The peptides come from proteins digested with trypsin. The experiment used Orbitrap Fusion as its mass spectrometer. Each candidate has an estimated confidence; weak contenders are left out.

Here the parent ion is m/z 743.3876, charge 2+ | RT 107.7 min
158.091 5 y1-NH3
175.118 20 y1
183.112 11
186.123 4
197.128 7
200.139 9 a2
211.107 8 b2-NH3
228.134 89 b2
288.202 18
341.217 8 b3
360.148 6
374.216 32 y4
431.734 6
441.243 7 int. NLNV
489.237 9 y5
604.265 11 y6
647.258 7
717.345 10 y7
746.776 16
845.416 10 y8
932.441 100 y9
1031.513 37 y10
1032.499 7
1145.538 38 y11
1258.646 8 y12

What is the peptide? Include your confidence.
LNLNVSQIDDAGAR, probability 99%

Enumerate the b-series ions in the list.
b2 and b3.

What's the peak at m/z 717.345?
The annotation at m/z 717.345 is y7, which stands for the last 7 residues (IDDAGAR), charge 1+.

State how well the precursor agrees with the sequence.
m/z calculated: 743.3864. Resulting error: +1.6 ppm.